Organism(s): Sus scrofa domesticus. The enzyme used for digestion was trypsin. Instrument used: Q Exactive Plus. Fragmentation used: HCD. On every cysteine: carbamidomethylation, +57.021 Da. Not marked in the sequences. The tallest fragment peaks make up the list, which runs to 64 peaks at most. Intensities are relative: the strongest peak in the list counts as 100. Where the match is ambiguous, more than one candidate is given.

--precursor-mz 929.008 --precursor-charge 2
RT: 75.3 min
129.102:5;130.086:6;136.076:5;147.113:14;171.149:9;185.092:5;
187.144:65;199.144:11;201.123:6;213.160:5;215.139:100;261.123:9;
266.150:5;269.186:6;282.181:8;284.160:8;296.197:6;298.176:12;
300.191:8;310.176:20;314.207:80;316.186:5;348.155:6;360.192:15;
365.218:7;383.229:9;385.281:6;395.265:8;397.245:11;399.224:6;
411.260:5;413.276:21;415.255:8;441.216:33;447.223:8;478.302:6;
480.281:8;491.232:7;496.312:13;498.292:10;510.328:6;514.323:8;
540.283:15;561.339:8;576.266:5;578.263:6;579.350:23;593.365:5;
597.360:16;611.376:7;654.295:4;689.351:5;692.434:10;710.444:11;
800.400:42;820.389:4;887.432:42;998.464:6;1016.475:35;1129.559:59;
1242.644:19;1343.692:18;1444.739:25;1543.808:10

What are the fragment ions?
147.113 → y1
310.176 → y2
441.216 → y3
540.283 → y4
800.400 → y6
887.432 → y7
1016.475 → y8
1129.559 → y9
1242.644 → y10
1343.692 → y11
1444.739 → y12
1543.808 → y13
215.139 → b2
314.207 → b3
413.276 → b4
514.323 → b5
129.102 → y1-H2O
130.086 → y1-NH3
998.464 → y8-H2O
296.197 → b3-H2O
395.265 → b4-H2O
496.312 → b5-H2O
597.360 → b6-H2O
710.444 → b7-H2O
187.144 → a2
385.281 → a4
171.149 → internal VV-CO
185.092 → internal SP
199.144 → internal VV
201.123 → internal VT
213.160 → internal IV
261.123 → internal PY
282.181 → internal VVT-H2O
298.176 → internal TTI-H2O
300.191 → internal VVT
316.186 → internal TTI
348.155 → internal SPY
360.192 → internal PYV
415.255 → internal VTTI
447.223 → internal SPYV
491.232 → internal PYVM
654.295 → internal PYVMY
136.076 → imm Y

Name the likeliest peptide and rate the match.
TIVVTTILESPYVMYK
Estimated confidence: 0.99
Runners-up: n/a

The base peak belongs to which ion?
The m/z 215.139 peak is b2, meaning the first 2 residues (TI), charge 1+.